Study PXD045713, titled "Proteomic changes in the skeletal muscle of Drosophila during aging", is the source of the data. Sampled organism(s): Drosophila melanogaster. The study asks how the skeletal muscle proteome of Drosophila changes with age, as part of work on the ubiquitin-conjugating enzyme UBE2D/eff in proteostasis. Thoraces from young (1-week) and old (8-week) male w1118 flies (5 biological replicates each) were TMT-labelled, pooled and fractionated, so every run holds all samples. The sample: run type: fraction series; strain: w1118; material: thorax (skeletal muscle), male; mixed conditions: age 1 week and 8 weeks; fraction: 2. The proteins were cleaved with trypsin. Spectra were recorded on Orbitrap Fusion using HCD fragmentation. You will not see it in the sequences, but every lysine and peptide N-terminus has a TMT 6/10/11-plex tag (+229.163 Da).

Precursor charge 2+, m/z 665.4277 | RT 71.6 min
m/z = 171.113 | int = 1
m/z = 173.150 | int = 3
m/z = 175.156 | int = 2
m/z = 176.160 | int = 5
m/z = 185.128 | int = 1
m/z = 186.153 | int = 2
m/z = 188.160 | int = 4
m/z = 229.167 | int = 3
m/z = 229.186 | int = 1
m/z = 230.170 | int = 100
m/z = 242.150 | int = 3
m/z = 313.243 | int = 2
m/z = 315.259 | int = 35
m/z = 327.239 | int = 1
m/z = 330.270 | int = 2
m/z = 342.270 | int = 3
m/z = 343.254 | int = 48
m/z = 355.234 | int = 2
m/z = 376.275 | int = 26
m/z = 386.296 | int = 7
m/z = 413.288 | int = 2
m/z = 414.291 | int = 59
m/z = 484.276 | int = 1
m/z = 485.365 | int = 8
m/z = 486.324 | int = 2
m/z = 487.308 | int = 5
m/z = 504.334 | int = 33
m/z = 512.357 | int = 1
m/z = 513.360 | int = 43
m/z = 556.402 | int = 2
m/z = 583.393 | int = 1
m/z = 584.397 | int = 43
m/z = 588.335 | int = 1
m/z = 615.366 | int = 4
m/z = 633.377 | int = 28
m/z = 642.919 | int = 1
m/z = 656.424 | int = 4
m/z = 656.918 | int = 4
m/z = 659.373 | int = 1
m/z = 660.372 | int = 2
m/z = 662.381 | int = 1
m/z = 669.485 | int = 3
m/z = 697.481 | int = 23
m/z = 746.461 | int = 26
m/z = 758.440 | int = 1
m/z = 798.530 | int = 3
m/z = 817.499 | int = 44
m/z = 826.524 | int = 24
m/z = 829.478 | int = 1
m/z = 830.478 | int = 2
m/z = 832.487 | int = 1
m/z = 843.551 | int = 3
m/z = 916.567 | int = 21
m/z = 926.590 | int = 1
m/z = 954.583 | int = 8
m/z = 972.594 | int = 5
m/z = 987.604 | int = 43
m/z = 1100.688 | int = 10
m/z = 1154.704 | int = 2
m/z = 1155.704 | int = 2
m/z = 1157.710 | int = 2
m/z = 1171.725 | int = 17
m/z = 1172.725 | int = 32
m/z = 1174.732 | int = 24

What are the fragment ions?
y1 +K 376.275, y2 +Q 504.334, y3 +E 633.377, y4 +L 746.461, y5 +A 817.499, y6 +V 916.567, y7 +A 987.604, b1 +I 343.254, b2 +A 414.291, b3 +V 513.360, b4 +A 584.397, b5 +L 697.481, b6 +E 826.524, b7 +Q 954.583, y2-H2O 486.324, y2-NH3 487.308, y3-H2O 615.366, a1 315.259, a2 386.296, a3 485.365, a4 556.402, a5 669.485, a6 798.530, a7 926.590, parent-H2O++ 656.424, parent-NH3++ 656.918, internal AV 171.113, internal AL 185.128, internal AVA 242.150, internal AVAL 355.234, intact tag 230.170

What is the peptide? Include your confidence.
IAVALEQK
Confidence: confident
Lower-ranked matches: n/a

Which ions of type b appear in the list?
b1, b2, b3, b4, b5, b6 and b7.

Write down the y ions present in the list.
y1, y2, y3, y4, y5, y6 and y7.

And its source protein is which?
Uncharacterized protein, isoform M (CG8154, M9PF57), residues 671 to 678 (shared; other genes: 1).